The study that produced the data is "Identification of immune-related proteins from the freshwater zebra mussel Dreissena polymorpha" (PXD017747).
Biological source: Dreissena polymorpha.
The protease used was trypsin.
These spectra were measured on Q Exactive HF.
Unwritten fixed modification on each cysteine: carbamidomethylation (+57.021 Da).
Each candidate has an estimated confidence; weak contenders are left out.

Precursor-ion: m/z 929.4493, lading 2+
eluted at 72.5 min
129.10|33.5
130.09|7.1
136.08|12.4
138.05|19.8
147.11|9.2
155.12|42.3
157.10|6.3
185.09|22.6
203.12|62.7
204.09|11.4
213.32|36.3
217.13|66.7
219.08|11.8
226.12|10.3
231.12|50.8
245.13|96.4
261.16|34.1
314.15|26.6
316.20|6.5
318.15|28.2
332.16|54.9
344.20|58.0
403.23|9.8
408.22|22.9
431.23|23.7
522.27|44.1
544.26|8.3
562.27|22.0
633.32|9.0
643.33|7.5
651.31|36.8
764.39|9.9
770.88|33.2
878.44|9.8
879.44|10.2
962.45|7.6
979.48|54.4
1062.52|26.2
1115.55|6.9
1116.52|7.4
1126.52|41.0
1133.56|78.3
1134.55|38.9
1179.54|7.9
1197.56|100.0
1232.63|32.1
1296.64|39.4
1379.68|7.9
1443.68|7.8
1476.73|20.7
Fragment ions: 147.11 y1 | 261.16 y2 | 408.22 y3 | 522.27 y4 | 651.31 y5 | 764.39 y6 | 878.44 y7 | 979.48 y8 | 1126.52 y9 | 1197.56 y10 | 1296.64 y11 | 1443.68 y12 | 770.88 y13 2+ | 231.12 b2 | 318.15 b3 | 562.27 b5 | 129.10 y1-H2O | 130.09 y1-NH3 | 1062.52 y9-CH4SO | 1133.56 y10-CH4SO | 1179.54 y10-H2O | 1232.63 y11-CH4SO | 1379.68 y12-CH4SO | 544.26 b5-H2O | 643.33 b6-H2O | 962.45 b9-H2O | 203.12 a2 | 157.10 internal SP-CO | 185.09 internal SP | 217.13 internal PF-CO | 219.08 internal MS | 245.13 internal PF | 314.15 internal SPF-H2O | 332.16 internal SPF | 344.20 internal PFV | 431.23 internal SPFV
Best match: VMSPFVAM[+15.9949]TNIENFNK (confidence 0.99)
Error: +2.1 ppm; Taxon: Dreissena polymorpha